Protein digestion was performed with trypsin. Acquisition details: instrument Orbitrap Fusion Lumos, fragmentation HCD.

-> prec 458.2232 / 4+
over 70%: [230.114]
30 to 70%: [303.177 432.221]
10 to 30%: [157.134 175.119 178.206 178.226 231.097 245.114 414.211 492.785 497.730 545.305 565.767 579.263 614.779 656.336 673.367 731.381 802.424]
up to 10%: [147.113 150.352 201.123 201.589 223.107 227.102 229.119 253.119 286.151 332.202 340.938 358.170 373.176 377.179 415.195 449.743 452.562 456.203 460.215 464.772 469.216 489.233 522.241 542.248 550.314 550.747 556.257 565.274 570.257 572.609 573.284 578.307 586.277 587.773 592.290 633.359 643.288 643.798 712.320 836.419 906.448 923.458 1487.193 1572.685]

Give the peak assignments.
175.119 -> y1; 303.177 -> y2; 432.221 -> y3; 545.305 -> y4; 673.367 -> y5; 836.419 -> y6; 923.458 -> y7; 497.730 -> b7^2; 579.263 -> b8^2; 643.288 -> b9^2; 286.151 -> y2-17; 414.211 -> y3-18; 415.195 -> y3-17; 656.336 -> y5-17; 586.277 -> y9-18^2; 712.320 -> y11-17^2; 570.257 -> b8-18^2

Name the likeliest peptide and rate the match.
FK(gg)NHEHSYQLEQR
How sure: secure

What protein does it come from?
Ankyrin repeat and IBR domain-containing protein 1 (ANKIB1, Q9P2G1), residues 605 to 617.